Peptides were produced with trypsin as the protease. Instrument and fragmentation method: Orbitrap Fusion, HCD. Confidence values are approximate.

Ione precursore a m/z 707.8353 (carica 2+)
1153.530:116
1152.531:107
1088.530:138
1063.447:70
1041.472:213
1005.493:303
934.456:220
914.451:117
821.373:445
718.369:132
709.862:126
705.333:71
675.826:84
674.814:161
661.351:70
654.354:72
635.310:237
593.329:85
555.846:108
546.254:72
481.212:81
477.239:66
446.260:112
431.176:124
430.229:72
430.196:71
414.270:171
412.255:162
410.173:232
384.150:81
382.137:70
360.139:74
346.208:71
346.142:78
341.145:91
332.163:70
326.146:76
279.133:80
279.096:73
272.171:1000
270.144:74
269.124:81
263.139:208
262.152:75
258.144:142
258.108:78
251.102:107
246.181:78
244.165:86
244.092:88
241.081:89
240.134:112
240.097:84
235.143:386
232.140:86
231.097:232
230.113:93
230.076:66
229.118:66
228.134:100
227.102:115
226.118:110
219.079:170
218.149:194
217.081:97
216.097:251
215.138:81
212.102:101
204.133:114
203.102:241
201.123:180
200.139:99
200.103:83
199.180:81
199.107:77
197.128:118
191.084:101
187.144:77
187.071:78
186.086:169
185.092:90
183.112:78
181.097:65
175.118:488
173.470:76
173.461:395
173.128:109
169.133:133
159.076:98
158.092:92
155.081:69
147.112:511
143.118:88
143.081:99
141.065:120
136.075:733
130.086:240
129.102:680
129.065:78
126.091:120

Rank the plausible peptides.
YVM[Oxidation]ALDAGTTSNR
Probability: 99%

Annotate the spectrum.
immonium Y = 136.075; y1-NH3 = 158.092; y1 = 175.118; AGT-H2O internal = 212.102; AGT internal = 230.113; a2 = 235.143; DAG internal = 244.092; b2 = 263.139; M[Oxidation]AL internal = 332.163; b3 = 410.173; y4 = 477.239; b4 = 481.212; y6 = 635.310; y8 = 821.373; y9 = 934.456; y10 = 1005.493; y11-CH4SO = 1088.530; y11 = 1152.531; y11 M+1 = 1153.530

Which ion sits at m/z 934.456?
At m/z 934.456 the ion is y9, which denotes the last 9 residues (LDAGTTSNR), charge 1+.

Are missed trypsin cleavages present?
No, none.

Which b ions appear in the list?
b2, b3 and b4.